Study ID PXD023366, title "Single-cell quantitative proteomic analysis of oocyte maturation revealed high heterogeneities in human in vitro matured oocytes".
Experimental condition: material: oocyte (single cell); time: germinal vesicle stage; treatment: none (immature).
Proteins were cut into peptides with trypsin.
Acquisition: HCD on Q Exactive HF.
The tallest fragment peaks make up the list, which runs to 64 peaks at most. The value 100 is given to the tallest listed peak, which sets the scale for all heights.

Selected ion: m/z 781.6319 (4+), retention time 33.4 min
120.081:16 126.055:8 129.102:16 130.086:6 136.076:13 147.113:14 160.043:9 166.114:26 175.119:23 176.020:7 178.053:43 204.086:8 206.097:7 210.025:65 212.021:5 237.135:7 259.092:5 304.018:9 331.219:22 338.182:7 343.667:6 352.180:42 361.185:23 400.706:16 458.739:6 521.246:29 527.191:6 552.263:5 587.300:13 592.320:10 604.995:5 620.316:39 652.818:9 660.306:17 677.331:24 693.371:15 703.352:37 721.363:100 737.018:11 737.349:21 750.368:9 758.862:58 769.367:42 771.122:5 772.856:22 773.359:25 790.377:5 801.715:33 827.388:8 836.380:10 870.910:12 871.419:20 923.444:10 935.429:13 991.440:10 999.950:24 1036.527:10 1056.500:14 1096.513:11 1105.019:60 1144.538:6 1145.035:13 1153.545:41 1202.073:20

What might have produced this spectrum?
* RSYNVTPPPIEESHPYYQEIYNDRR, probability 0.99

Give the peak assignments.
721.363 [b6]; 1105.019 [y17²⁺]; 758.862 [y11²⁺]; 352.180 [b6-H2O²⁺]; 769.367 [y18³⁺]; 1153.545 [y18²⁺]; 620.316 [b5]; 703.352 [b6-H2O]; 801.715 [y19³⁺]; 521.246 [b4]; 166.114 [y2²⁺]; 999.950 [y15²⁺]; 361.185 [b6²⁺]; 175.119 [y1]; 331.219 [y2]; 737.349 [y17³⁺ 13C]; 871.419 [y13²⁺ 13C]; 1202.073 [y19²⁺]; 400.706 [b7-H2O²⁺]; 693.371 [a6]; 1056.500 [y16²⁺]; 136.076 [imm(Y)]; 1145.035 [y18-NH3²⁺]; 935.429 [y14²⁺]; 870.910 [y13²⁺]; 737.018 [y17³⁺]; 1096.513 [y17-NH3²⁺]; 991.440 [y15-NH3²⁺]; 592.320 [a5]; 827.388 [y12²⁺]; 1144.538 [b19²⁺]; 259.092 [internal EE]

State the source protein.
Bisphosphoglycerate mutase (BPGM, P07738), residues 117 to 141.